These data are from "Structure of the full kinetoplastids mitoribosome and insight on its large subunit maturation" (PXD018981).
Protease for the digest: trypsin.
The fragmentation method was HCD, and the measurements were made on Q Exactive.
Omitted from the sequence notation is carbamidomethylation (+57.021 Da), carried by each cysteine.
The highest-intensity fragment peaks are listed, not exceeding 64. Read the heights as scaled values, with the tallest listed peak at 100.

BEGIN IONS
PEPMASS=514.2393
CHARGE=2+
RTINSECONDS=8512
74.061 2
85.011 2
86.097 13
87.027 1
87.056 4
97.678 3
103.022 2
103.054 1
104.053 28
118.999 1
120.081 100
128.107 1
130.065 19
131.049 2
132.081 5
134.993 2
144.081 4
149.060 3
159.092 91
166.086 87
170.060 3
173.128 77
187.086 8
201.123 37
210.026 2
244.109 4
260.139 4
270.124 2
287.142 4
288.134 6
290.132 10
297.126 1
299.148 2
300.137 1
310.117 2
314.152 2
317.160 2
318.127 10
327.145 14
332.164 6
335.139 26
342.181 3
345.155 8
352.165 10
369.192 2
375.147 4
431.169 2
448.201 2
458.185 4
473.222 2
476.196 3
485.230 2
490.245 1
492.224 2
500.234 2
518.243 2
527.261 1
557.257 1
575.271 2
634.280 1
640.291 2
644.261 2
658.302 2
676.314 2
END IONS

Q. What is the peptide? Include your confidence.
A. SLMWGTWF
How sure: confident

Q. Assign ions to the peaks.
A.
74.061 Imm-T
86.097 Imm-L/I
104.053 Imm-M
120.081 Imm-F
159.092 Imm-W
166.086 y1
173.128 a2
201.123 b2
244.109 internal-WG
260.139 internal-TW-CO
270.124 internal-TW-H2O
288.134 internal-TW
290.132 internal-MW-CO
314.152 b3-H2O
318.127 internal-MW
327.145 internal-WGT-H2O
332.164 b3
345.155 internal-WGT
352.165 y2
375.147 internal-MWG
476.196 internal-MWGT
490.245 a4
492.224 y4-H2O
500.234 b4-H2O
518.243 b4
557.257 b5-H2O
658.302 b6-H2O
676.314 b6

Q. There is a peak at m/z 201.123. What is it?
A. You are looking at b2 at m/z 201.123, which corresponds to the first 2 residues (SL), charge 1+.